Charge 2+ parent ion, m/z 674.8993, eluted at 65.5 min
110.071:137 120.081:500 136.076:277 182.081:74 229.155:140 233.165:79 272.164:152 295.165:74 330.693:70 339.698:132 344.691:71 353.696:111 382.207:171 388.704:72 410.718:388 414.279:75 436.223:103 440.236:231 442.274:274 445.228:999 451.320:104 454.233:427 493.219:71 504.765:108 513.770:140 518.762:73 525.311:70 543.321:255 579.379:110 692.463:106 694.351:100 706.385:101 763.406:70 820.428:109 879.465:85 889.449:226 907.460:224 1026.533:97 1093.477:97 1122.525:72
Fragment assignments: 451.320 [y1]; 579.379 [y2]; 692.463 [y3]
Potential peptides:
1. AMVNLQIQK(tmtpro) (40%)
2. (tmtpro)-PRPEHRPR (10%)
3. something else (50%)
The evidence is split between these peptides.
Neutral mass: 1347.784 Da

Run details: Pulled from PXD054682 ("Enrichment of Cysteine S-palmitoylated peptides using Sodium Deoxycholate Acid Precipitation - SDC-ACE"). The study's record names Acyrthosiphon pisum and Mus musculus. Experimental condition: material: tissue membrane protein fraction (pooled TMT mix of six tissues); tmt channels: kidney, heart, brain, liver, brown adipose tissue, white adipose tissue (2 replicates each), tissue mixture; extract: SDC-ACE enriched de-palmitoylated peptides; method: TMTpro labelling, high pH RP fractionation, Orbitrap Exploris 480, HCD; fraction: high pH fraction 05. Proteins were digested with trypsin. Fragmentation by HCD.